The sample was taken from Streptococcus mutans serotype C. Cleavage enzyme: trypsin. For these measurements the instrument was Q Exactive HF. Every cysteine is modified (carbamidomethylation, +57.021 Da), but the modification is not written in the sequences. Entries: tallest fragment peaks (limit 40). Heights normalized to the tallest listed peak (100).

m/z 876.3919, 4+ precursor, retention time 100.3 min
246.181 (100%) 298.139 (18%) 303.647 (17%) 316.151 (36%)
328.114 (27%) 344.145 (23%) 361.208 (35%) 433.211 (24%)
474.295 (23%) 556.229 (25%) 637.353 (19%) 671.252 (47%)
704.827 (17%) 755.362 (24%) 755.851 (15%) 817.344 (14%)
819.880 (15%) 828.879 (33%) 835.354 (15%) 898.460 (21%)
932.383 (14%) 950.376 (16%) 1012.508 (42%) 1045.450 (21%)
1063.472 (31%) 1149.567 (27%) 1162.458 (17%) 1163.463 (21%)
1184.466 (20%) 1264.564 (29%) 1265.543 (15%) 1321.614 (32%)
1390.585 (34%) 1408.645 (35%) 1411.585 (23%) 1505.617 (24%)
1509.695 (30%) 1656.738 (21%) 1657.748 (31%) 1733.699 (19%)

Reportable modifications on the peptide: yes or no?
Yes, modified as follows: deamidation on N22.

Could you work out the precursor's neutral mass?
Take the m/z, subtract 1.00728, multiply what remains by 4, and you get 3501.538 Da.

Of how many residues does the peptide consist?
Its length is 31 residues.

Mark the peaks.
  246.181 y2
  361.208 y3
  474.295 y4
  637.353 y5
  898.460 y7
  1012.508 y8
  1149.567 y9
  1321.614 y11
  1408.645 y12
  704.827 y12^2
  1509.695 y13
  755.362 y13^2
  1656.738 y14
  828.879 y14^2
  316.151 b3
  1063.472 b10
  1390.585 b13
  1733.699 b16
  819.880 y14-H2O^2
  298.139 b3-H2O
  1045.450 b10-H2O
  328.114 int(PDD)
  344.145 int(DDL)
  671.252 int(PDDLDD)
  1657.748 y14 13C

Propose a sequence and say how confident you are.
LDSYASSHTTPDDLDDIFTSGN(deam)HNNFYLDVK - probable, 95%